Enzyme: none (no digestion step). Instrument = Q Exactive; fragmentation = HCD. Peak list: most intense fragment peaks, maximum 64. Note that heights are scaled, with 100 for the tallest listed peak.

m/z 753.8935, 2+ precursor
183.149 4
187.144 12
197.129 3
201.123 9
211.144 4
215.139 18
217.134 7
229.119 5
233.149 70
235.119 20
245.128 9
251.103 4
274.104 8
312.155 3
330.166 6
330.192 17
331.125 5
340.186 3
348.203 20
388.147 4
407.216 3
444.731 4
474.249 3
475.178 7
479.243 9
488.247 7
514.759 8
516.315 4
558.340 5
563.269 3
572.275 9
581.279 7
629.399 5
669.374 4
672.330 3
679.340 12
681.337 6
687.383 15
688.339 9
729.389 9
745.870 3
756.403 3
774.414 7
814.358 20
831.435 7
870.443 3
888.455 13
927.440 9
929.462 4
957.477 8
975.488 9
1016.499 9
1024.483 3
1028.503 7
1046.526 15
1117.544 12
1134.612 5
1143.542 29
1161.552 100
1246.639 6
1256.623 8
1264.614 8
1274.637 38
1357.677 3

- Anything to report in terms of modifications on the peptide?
  No modification to report.

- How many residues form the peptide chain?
  It has 15 residues.

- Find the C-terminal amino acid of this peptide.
  L/I = leucine or isoleucine.

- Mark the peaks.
  y2+ +TL: 233.15
b2+ +HP: 235.12
b3+ +I: 348.20
b5+ +PL: 558.34
b6+ +E: 687.38
b7+ +S: 774.41
b8+ +G: 831.44
b9+ +G: 888.46
b9++: 444.73
b10+ +S: 975.49
b10++: 488.25
b11+ +A: 1046.53
b12+ +D: 1161.55
b12++: 581.28
b13+ +I: 1274.64
b14++ +T: 688.34
y2-H2O+: 215.14
b3-H2O+: 330.19
b6-H2O+: 669.37
b7-H2O+: 756.40
b8-H2O++: 407.22
b9-H2O+: 870.44
b10-H2O+: 957.48
b10-H2O++: 479.24
b11-H2O++: 514.76
b12-H2O+: 1143.54
b12-H2O++: 572.28
b13-H2O+: 1256.62
b14-H2O+: 1357.68
b14-H2O++: 679.34
a13+: 1246.64
internal PI-CO: 183.15
internal DI-CO: 201.12
internal PI: 211.14
internal DI: 229.12
internal ESG: 274.10
internal LES-H2O: 312.16
internal LES: 330.17
internal ESGG: 331.13
internal PLE: 340.19

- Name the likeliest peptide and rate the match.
    HPIPLESGGSADITL (high)